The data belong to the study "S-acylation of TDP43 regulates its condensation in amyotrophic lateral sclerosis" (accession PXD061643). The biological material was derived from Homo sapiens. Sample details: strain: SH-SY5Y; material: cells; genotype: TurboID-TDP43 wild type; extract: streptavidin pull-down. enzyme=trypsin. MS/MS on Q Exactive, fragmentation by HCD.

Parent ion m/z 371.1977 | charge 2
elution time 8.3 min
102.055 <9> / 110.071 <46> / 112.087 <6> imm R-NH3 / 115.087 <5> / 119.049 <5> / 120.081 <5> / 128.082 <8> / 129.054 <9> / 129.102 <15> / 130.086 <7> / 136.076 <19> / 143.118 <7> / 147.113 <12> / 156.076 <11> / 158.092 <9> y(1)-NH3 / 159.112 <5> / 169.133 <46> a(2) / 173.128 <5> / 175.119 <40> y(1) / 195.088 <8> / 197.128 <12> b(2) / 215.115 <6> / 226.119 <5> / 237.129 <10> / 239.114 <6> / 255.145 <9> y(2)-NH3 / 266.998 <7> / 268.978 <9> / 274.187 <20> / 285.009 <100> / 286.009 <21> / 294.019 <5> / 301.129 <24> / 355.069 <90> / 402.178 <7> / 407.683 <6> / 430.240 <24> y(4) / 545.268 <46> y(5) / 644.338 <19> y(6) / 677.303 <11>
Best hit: PVDASPR
Confidence in the match: confident, 98%
Alternative assignments: nothing close
Modifications: none | Molecular formula: C31H52N10O11 | Calculated monoisotopic mass: 740.3817 Da | Precursor mass error: -1.2 ppm | Intensity explained: 30% | Bonds covered: 4 of 6 | Taxon: Homo sapiens | Residues whose order the peaks leave open: A4-P6